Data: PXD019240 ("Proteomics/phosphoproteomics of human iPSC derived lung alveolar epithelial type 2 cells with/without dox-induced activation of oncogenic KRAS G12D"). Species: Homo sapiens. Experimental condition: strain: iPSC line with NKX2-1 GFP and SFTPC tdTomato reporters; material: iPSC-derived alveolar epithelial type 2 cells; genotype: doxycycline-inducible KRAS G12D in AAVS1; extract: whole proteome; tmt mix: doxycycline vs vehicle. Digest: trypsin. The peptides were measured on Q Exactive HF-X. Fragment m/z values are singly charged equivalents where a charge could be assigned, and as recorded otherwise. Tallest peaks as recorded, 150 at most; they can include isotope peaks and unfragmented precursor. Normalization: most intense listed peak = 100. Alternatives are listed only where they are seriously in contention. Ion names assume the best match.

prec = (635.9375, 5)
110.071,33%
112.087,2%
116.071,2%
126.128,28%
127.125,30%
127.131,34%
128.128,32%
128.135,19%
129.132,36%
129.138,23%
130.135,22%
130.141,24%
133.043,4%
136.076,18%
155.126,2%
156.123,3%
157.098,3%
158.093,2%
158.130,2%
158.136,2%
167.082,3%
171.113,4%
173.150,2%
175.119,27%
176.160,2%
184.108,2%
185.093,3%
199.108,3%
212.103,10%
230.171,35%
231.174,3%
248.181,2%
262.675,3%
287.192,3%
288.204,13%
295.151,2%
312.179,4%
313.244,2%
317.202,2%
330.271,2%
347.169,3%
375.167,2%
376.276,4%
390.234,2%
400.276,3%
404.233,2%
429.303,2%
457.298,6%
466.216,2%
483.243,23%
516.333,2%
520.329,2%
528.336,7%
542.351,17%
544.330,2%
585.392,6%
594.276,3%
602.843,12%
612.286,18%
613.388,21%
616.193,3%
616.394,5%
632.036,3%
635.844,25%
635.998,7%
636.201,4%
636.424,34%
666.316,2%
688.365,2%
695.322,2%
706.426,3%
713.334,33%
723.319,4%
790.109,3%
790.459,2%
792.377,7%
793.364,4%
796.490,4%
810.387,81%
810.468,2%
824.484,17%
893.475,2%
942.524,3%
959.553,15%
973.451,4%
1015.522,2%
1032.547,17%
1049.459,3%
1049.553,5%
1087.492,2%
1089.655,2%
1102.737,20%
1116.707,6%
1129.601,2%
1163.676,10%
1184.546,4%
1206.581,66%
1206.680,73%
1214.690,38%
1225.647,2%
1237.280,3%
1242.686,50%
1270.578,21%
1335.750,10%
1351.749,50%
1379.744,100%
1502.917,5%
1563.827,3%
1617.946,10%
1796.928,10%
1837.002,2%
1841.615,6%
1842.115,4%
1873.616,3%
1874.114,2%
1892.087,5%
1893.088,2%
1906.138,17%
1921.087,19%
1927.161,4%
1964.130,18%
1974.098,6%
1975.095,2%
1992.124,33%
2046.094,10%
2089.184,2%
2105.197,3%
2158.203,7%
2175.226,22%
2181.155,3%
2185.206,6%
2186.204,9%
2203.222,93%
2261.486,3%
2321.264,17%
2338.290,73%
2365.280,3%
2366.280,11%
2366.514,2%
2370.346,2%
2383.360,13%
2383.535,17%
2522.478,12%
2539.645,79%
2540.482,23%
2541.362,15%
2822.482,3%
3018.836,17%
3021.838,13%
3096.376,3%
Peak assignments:
  110.071 immonium H
  112.087 immonium R-NH3
  126.128 tag reporter
  127.125 tag reporter
  127.131 tag reporter
  128.128 tag reporter
  128.135 tag reporter
  129.132 tag reporter
  129.138 tag reporter
  130.135 tag reporter
  130.141 tag reporter
  133.043 immonium C(cam)
  136.076 immonium Y
  157.098 internal-PS-CO
  158.093 y1-NH3
  167.082 internal-PS-H2O
  171.113 internal-LG
  175.119 y1
  184.108 internal-PN-CO
  185.093 internal-PS
  199.108 internal-PT
  212.103 internal-PN
  230.171 whole tag
  231.174 whole tag+i
  287.192 b1
  295.151 y2-NH3
  312.179 y2
  375.167 internal-PNY
  400.276 b2
  429.303 a3
  457.298 b3
  466.216 y4-NH3
  483.243 y4
  516.333 internal-SK[TMT6plex]A
  528.336 b4
  542.351 internal-PSK[TMT6plex]
  594.276 y5-H2O
  612.286 y5
  613.388 internal-PSK[TMT6plex]A
  688.365 b5
  695.322 y6-H2O
  713.334 y6
  792.377 y7-H2O
  793.364 y7-NH3
  810.387 y7
  824.484 internal-PSK[TMT6plex]APN
  973.451 y8
  1015.522 b8-NH3
  1032.547 b8
  1087.492 y9
  1129.601 b9
  1184.546 y10
  1214.690 a10
  1225.647 b10-NH3
  1242.686 b10
  1351.749 a11
  1379.744 b11
  1563.827 b13
  1796.928 y14
  1893.088 a14
  1921.087 b14
  1964.130 a15
  1974.098 b15-H2O
  1975.095 b15-H2O+i
  1992.124 b15
  2089.184 b16
  2175.226 a17
  2185.206 b17-H2O
  2186.204 b17-NH3
  2203.222 b17
  2338.290 a18
  2366.280 b18
Sequence: [TMT6plex]-GLGAC[Carbamidomethyl]TSRPIHPSK[TMT6plex]APNYPTEGNHR (0.99)
Modified residues: a TMT 6/10/11-plex tag on the N-terminus, carbamidomethylation on C5 and a TMT 6/10/11-plex tag on K14
Calculated mass: 3174.6511 Da
Share of listed intensity explained: 64%
Bond coverage: 20 of 24
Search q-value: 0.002
From protein: NIF3-like protein 1 (NIF3L1, Q9GZT8)